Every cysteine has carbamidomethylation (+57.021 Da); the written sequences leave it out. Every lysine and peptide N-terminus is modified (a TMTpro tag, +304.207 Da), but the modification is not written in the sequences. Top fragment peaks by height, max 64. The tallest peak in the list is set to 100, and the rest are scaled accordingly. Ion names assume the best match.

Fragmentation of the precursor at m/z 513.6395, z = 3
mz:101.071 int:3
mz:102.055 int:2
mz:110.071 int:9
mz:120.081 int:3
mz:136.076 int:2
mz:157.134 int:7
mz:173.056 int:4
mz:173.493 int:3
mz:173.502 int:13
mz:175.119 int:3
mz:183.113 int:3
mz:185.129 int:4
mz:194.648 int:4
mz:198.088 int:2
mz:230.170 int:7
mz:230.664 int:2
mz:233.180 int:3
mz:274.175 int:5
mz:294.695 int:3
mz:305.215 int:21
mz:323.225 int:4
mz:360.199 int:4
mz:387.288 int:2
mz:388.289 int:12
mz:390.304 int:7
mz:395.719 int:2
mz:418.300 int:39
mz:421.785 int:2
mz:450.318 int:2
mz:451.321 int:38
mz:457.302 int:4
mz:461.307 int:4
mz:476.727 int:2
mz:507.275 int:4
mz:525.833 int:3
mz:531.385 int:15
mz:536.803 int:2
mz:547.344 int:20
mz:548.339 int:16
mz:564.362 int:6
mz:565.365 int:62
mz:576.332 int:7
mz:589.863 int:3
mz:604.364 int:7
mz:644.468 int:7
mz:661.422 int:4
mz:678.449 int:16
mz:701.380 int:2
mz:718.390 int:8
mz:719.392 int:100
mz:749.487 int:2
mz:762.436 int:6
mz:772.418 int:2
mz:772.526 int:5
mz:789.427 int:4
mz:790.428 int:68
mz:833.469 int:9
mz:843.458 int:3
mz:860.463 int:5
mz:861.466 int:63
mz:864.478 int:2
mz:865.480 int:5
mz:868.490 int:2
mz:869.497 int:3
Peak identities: [(451.321, "y1 +K"), (565.365, "y2 +N"), (678.449, "y3 +L"), (749.487, "y4 +A"), (418.300, "b1 +L"), (547.344, "b2 +E"), (604.364, "b3 +G"), (719.392, "b4 +D"), (790.428, "b5 +A"), (861.466, "b6 +A"), (548.339, "y2-NH3"), (661.422, "y3-NH3"), (701.380, "b4-H2O"), (772.418, "b5-H2O"), (843.458, "b6-H2O"), (390.304, "a1"), (762.436, "a5"), (833.469, "a6"), (157.134, "internal AL-CO"), (173.056, "internal GD"), (185.129, "internal AL"), (102.055, "immonium E"), (305.215, "whole tag")]
Likeliest peptide: LEGDAALNK
Estimated confidence: 99%
PTMs: only the fixed ones | Error: +0.4 ppm | Explained intensity: 73% | Protein match: Protein SGT1 homolog (Sugt1, Q9CX34) | Position in protein: 274-282 | Taxon: Mus musculus | Neutral mass: 1537.897 Da

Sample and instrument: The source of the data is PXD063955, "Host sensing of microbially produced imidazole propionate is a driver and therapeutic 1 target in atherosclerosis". Sample: Mus musculus. Proteins were digested with trypsin. Run on Orbitrap Fusion, fragmented with HCD.